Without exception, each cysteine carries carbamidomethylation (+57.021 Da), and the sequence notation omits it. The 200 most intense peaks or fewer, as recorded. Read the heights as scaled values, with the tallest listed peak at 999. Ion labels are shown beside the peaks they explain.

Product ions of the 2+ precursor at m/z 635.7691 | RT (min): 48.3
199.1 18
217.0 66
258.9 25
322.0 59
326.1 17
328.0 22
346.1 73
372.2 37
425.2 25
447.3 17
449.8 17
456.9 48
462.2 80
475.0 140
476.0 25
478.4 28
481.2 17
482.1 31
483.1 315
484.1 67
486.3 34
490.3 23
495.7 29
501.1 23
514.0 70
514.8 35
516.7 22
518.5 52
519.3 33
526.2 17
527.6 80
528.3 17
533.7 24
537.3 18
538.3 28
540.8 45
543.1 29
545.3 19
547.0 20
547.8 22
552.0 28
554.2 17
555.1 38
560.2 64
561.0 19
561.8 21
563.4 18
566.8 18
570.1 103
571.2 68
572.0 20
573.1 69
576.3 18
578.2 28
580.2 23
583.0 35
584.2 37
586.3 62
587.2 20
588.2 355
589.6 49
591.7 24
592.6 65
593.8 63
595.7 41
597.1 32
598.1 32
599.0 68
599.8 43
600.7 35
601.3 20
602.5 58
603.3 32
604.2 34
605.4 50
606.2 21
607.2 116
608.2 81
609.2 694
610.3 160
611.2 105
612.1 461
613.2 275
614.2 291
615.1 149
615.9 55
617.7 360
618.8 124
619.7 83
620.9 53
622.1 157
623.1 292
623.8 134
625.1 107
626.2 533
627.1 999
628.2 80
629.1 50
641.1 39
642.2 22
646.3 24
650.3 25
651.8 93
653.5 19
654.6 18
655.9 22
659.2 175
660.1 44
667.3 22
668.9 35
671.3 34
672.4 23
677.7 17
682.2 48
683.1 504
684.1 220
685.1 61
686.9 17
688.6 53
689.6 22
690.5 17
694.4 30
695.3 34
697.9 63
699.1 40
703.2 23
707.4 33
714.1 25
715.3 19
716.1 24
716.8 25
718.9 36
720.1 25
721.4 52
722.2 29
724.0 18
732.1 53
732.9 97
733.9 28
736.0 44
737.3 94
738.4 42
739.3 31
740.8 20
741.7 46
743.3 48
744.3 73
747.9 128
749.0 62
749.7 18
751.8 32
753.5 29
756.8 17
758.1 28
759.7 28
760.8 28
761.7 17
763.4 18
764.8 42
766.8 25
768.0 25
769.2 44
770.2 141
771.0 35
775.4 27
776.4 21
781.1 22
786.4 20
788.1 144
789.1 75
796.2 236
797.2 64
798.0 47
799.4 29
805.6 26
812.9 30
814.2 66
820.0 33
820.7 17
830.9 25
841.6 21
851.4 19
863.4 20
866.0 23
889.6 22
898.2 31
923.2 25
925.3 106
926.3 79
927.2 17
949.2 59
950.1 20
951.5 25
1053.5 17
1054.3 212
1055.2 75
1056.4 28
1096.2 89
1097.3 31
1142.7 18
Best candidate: no peptide assigned
Precursor neutral mass: 1269.524 Da

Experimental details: Digestion protease: trypsin. Note that fragmentation was by CID. Fragment m/z values are accurate only to about 0.5.